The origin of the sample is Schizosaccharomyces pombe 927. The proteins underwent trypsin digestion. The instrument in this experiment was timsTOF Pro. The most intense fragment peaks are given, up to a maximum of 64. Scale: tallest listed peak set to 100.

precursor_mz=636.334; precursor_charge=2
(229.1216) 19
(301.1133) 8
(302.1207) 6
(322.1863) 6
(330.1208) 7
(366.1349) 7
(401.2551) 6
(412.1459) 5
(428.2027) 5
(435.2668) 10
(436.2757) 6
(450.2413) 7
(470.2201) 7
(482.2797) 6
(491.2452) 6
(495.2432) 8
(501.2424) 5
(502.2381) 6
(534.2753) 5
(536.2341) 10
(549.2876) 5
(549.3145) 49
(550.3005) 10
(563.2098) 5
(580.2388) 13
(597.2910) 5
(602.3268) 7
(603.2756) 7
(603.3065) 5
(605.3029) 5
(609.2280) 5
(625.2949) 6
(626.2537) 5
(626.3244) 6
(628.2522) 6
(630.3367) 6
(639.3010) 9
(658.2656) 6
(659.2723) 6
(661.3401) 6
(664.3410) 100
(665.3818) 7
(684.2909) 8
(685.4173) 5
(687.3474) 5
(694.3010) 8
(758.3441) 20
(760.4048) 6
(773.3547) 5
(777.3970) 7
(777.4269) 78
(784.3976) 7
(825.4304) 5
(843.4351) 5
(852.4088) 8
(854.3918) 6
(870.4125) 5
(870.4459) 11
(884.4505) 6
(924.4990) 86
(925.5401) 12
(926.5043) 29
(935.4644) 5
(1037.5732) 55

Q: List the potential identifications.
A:
* FSIFLDQVFR | highly likely

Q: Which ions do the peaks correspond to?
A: 322.1863 y(2) +FR | 549.3145 y(4) +QV | 664.3410 y(5) +D | 777.4269 y(6) +L | 924.4990 y(7) +F | 1037.5732 y(8) +I | 760.4048 y(6)-NH3